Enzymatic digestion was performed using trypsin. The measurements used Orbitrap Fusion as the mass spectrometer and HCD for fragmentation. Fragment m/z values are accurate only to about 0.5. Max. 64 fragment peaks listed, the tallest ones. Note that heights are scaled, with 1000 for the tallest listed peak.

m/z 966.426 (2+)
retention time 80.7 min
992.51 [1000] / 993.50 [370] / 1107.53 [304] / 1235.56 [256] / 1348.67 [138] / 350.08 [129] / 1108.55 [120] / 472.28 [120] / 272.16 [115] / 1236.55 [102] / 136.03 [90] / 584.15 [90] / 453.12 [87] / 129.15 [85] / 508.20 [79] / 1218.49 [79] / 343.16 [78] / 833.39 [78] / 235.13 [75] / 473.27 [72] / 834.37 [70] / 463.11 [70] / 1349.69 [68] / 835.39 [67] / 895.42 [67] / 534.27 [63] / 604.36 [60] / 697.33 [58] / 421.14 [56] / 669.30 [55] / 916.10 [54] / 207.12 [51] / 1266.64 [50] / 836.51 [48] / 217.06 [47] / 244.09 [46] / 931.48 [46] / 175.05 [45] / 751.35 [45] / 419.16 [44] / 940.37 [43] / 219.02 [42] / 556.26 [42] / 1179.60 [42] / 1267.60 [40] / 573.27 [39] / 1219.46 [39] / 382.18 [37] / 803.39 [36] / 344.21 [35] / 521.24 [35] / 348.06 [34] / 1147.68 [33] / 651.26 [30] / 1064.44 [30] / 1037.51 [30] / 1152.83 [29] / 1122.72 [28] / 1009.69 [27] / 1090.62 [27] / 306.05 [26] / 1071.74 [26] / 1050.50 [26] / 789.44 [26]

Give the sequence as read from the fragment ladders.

Precursor at m/z 966.426 and 2+, hence neutral mass 1930.837 Da.

y fragments, read from the C-terminus, starting with one water and one proton (19.018):
y1 175.05: +156.03 = R
y2 272.16: +97.11 = P
y3 343.16: +71.00 = A
y5 604.36: +261.20 = possibly F + N, or M(+15.99) + N (order not shown)
y6 751.35: +146.99 = F
y8 895.42: +144.07 = possibly G + S (order not shown)
y9 992.51: +97.09 = P
y10 1107.53: +115.02 = D
y11 1235.56: +128.03 = K/Q
y12 1348.67: +113.11 = L/I
From the final y ion to the full peptide (MH+): 583.17 = a stretch that the mass alone does not identify

b-ion series, N-terminus onward, starting at 1.007 (a proton):
b ion 235.13: +234.12 = a stretch that the mass alone does not identify
b ion 350.08: +114.95 = D
b ion 453.12: +103.04 = C
b ion 584.15: +131.03 = M
b ion 697.33: +113.18 = L/I
b ion 940.37: +243.04 = possibly D + K/Q, or E + N, or G + W, or R + S (order not shown)
b ion 1037.51: +97.14 = P

Partial sequence: <gap 234.12>DCML(K/Q)DP<gap 144.07>F<gap 261.20>APR. L is written for L/I.

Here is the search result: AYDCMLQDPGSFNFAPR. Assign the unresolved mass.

AY weighs 234.100, for the gap of 234.12.
GS weighs 144.053, for the gap of 144.07.
NF weighs 261.111, for the gap of 261.20.
Total: 1930.834 Da calculated, 1930.837 Da from the precursor.

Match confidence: 0.99
Annotated peaks: y9 992.51 | y9 iso1 993.50 | y10 1107.53 | y11 1235.56 | y12 1348.67 | b3 350.08 | y10 iso1 1108.55 | y4-H2O 472.28 | y2 272.16 | y11 iso1 1236.55 | imm Y 136.03 | b5 584.15 | b4 453.12 | y11-NH3 1218.49 | y3 343.16 | b2 235.13 | y12 iso1 1349.69 | y8 895.42 | y5 604.36 | b6 697.33 | a6 669.30 | a2 207.12 | b2-H2O 217.06 | y1 175.05 | y6 751.35 | b8 940.37 | a5 556.26 | y11-NH3 iso1 1219.46 | b9 1037.51